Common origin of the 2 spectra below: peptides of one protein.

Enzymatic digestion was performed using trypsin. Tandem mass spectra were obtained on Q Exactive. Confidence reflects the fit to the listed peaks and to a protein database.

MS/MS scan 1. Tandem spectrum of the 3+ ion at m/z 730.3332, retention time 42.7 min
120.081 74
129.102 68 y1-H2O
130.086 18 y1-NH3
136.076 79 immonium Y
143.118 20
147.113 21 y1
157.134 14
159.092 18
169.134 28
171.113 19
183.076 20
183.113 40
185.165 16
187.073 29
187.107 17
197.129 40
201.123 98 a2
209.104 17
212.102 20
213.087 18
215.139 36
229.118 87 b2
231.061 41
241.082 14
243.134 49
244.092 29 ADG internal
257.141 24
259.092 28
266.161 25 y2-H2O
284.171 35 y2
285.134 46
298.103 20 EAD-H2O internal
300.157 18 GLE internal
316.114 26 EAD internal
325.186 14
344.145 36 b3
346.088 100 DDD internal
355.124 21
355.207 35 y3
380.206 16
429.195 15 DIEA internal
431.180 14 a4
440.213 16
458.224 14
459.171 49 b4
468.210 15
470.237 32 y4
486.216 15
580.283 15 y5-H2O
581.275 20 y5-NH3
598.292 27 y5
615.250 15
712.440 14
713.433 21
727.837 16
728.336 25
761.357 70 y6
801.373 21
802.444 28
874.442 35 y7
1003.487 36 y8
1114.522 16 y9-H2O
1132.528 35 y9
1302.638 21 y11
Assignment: IDDDIEADGLEELYQDAHK, secure, 99%

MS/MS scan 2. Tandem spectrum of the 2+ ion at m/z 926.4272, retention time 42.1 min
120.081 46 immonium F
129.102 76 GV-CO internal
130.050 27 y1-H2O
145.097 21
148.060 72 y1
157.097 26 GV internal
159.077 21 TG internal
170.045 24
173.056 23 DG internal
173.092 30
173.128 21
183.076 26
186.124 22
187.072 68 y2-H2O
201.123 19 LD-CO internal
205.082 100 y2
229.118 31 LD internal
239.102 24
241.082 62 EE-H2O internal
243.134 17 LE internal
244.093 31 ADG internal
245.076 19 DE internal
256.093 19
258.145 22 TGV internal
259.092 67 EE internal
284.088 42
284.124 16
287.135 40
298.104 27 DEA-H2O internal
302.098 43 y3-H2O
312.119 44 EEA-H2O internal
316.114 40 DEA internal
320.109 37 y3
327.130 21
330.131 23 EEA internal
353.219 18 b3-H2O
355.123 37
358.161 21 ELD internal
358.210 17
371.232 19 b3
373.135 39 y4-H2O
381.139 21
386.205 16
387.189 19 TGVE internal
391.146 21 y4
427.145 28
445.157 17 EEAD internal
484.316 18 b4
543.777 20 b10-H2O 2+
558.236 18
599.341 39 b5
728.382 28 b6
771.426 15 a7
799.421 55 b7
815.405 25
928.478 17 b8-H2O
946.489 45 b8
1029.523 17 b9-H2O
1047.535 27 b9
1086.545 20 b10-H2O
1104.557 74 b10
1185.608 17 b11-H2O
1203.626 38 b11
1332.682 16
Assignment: KLELDEAFTGVEEADGE, secure, 99%

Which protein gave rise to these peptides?
60S ribosomal protein (AA0117_g7267, A0A177DFZ5, Alternaria alternata).

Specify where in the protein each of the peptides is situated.
KLELDEAFTGVEEADGE (112-128), IDDDIEADGLEELYQDAHK (230-248).

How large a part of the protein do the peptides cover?
Coverage = 36/300 residues = 12%.